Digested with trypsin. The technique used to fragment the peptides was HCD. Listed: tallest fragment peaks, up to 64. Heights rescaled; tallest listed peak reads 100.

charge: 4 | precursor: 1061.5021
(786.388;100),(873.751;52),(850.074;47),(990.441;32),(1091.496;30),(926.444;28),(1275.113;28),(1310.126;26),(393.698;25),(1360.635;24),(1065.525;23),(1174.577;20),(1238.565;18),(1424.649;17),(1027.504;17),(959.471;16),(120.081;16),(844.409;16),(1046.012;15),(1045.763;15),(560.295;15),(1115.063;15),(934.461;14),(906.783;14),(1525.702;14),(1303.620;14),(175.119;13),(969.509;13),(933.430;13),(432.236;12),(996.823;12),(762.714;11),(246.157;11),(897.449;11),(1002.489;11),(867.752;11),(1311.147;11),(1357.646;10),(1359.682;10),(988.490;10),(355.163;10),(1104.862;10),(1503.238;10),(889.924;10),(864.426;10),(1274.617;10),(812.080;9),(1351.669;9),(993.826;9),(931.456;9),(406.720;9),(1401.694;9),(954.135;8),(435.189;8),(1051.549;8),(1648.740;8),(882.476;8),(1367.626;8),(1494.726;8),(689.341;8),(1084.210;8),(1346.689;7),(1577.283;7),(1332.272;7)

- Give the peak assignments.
  175.119: y1 | 246.157: y2 | 432.236: y3 | 560.295: y4 | 689.341: y5 | 786.388: y6 | 393.698: y6++ | 933.430: y7 | 990.441: y8 | 1091.496: y9 | 1238.565: y10 | 1367.626: y11 | 1424.649: y12 | 1525.702: y13 | 882.476: b7 | 969.509: b8 | 889.924: b15++ | 1065.525: b18++ | 1115.063: b19++ | 762.714: b20+++ | 1274.617: b22++ | 850.074: b22+++ | 1310.126: b23++ | 873.751: b23+++ | 1359.682: b24++ | 906.783: b24+++ | 959.471: b26+++ | 1503.238: b27++ | 1002.489: b27+++ | 1027.504: y9-CH4SO | 1174.577: y10-CH4SO | 1303.620: y11-CH4SO | 1360.635: y12-CH4SO | 1357.646: y24-NH3++ | 1494.726: b13-H2O | 931.456: b16-H2O++ | 988.490: b17-NH3++ | 1401.694: b25-NH3++ | 355.163: internal-PEQ | 435.189: internal-TGEF | 120.081: Imm-F | 1275.113: b22++ 13C

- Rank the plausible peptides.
  EKERPEISPPSDFEHTIHVGFDAVTGEFTGM(+15.99)PEQWAR, 99%

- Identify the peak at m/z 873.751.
  The identity of the m/z 873.751 peak is b23+++: the first 23 residues (EKERPEISPPSDFEHTIHVGFDA), charge 3+.

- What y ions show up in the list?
  y1, y2, y3, y4, y5, y6, y7, y8, y9, y10, y11, y12 and y13.

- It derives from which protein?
  Serine/threonine-protein kinase PAK 2 (PAK2, Q13177), residues 68 to 104.